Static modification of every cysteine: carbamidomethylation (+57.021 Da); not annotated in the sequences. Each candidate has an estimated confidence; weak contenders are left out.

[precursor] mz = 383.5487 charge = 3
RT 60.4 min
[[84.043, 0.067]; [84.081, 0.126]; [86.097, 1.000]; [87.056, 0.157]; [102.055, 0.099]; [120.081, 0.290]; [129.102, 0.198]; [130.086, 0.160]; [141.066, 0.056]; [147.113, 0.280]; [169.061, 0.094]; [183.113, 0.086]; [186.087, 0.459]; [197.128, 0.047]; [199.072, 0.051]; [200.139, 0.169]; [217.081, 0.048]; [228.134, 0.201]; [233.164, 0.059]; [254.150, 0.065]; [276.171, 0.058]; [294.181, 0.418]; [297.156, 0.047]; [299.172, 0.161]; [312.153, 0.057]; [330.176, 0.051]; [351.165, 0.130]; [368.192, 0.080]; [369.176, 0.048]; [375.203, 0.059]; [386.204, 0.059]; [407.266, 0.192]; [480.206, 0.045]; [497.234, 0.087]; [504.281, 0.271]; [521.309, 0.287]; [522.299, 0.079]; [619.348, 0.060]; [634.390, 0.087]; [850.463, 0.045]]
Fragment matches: 147.11 = y1 +K | 294.18 = y2 +F | 407.27 = y3 +L | 521.31 = y4 +N | 634.39 = y5 +L | 850.46 = y7 +SE | 186.09 = b2 +AN | 299.17 = b3 +L | 386.20 = b4 +S | 129.10 = y1-H2O | 130.09 = y1-NH3 | 276.17 = y2-H2O | 504.28 = y4-NH3 | 169.06 = b2-NH3 | 368.19 = b4-H2O | 369.18 = b4-NH3 | 497.23 = b5-H2O | 199.07 = internal SE-H2O | 200.14 = internal NL-CO | 217.08 = internal SE | 228.13 = internal NL | 375.20 = internal NLF | 84.04 = E-H2O immonium | 84.08 = K-NH3 immonium | 86.10 = L/I immonium | 87.06 = N immonium | 102.06 = E immonium | 120.08 = F immonium
Proposed peptide: ANLSELNLFK
Estimated confidence: 99%
Other contenders: none close
Modifications: none | Formula: C52H85N13O16 | Monoisotopic mass: 1147.6237 Da | Precursor error: +0.5 ppm | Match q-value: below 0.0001 | From protein: Amidase domain-containing protein (SMACR_07005, A0A8S8ZT19) | Position in protein: 210-219 | Observed mass: 1147.624 Da | Stretches of unproven order: A1-N2

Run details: The sample originates from Sordaria macrospora. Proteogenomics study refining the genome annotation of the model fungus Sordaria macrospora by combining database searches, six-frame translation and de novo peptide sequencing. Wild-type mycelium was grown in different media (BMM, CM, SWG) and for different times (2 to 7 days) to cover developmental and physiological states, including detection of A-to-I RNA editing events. Proteins were proteolysed with trypsin.